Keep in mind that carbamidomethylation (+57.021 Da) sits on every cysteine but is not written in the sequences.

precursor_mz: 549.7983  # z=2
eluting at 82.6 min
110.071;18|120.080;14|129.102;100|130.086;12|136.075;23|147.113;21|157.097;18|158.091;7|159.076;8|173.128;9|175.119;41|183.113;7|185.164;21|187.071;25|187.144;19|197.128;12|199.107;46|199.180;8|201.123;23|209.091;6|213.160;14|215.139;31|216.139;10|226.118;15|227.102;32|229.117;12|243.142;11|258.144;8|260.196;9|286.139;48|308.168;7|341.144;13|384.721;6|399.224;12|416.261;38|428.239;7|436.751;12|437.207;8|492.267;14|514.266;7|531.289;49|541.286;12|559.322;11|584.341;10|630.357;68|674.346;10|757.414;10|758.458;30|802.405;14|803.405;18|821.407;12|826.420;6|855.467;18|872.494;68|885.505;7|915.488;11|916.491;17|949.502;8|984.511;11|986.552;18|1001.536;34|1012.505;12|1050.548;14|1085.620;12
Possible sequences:
- PENKVDQIR, 99%
Formula: C46H79N15O16
Precursor mass error: -0.8 ppm
Cleavages seen: 7 of 8
Residues the ladder does not order: Q7-I8
Fragment annotation:
y1-NH3: 158.091
y1: 175.119
a2: 199.107
b2-H2O: 209.091
b4-H2O²⁺: 226.118
b2: 227.102
b3: 341.144
y3: 416.261
y7-NH3²⁺: 428.239
y7²⁺: 436.751
y8-H2O²⁺: 492.267
y4-NH3: 514.266
y4: 531.289
precursor-NH3²⁺: 541.286
y5: 630.357
y6: 758.458
y7-NH3: 855.467
y7: 872.494
y8-NH3: 984.511
y8: 1001.536

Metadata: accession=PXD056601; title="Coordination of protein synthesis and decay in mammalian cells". Organism: Mus musculus. Digestion protease: trypsin. The measurements used Orbitrap Exploris 480 as the mass spectrometer and HCD for fragmentation.